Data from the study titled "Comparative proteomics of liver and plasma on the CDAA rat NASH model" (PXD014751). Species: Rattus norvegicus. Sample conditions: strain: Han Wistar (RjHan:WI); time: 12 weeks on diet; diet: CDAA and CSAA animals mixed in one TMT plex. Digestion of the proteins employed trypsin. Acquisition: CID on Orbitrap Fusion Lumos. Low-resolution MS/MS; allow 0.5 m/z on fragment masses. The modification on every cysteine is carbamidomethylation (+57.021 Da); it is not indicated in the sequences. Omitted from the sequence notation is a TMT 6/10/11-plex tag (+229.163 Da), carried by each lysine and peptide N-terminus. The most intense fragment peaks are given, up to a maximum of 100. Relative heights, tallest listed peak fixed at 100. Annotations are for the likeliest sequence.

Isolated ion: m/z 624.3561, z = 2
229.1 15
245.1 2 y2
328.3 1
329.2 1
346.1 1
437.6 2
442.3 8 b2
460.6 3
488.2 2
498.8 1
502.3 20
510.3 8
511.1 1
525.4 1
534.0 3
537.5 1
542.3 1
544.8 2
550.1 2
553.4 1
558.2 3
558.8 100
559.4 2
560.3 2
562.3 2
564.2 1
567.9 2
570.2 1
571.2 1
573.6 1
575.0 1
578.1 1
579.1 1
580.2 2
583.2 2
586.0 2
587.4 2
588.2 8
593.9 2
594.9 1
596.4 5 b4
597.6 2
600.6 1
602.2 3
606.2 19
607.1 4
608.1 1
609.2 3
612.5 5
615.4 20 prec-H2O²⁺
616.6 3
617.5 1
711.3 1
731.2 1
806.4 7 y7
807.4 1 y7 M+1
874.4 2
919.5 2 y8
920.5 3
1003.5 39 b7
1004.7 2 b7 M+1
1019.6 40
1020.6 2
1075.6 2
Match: VLPGDYEIL (firm, 99%)
Modified residues: only the fixed ones
Theoretical neutral mass: 1246.7012 Da
Mass error: -2.8 ppm
Share of listed intensity explained: 23%
Cleavages seen: 4 of 8
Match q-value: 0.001
Precursor neutral mass: 1246.698 Da
Specificity: one end was not made by the enzyme